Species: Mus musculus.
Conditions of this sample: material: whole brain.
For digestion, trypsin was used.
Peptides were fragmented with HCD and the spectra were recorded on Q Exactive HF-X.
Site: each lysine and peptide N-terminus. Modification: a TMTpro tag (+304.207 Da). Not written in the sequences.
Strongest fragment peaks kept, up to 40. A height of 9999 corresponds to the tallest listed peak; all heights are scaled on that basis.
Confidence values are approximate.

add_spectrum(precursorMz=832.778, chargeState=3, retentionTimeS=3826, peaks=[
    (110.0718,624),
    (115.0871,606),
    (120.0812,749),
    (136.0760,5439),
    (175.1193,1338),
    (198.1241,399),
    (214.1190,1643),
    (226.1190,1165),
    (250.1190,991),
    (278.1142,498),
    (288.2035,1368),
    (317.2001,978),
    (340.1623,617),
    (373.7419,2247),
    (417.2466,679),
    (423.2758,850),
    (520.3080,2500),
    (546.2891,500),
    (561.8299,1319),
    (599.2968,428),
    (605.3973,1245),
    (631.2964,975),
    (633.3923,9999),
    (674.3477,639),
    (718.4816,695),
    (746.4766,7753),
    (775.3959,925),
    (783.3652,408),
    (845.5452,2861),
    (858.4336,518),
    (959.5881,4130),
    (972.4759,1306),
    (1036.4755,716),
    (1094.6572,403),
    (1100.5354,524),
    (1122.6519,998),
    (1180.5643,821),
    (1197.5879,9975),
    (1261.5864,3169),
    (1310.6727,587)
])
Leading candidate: TNLIVNYLPQNM(ox)TQEELR, probability 99%
Monoisotopic mass: 2495.3015 Da
Cleavages seen: 14 of 17
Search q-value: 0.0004
Organism: Mus musculus
Order taken from the database: T1-N2, P9-Q10, N11-M12
Peaks accounted for: {"136.0760": "imm Y", "175.1193": "y1", "198.1241": "PQ-CO internal", "214.1190": "VN internal", "226.1190": "PQ internal", "250.1190": "NY-CO internal", "278.1142": "NY internal", "288.2035": "y2", "340.1623": "PQN internal", "417.2466": "y3", "520.3080": "b2", "546.2891": "y4", "599.2968": "y10-CH4SO++", "605.3973": "a3", "631.2964": "y10++", "633.3923": "b3", "674.3477": "y5", "718.4816": "a4", "746.4766": "b4", "775.3959": "y6", "845.5452": "b5", "858.4336": "y7-CH4SO", "959.5881": "b6", "972.4759": "y8-CH4SO", "1036.4755": "y8", "1094.6572": "a7", "1100.5354": "y9-CH4SO", "1122.6519": "b7", "1197.5879": "y10-CH4SO", "1261.5864": "y10", "1310.6727": "y11-CH4SO"}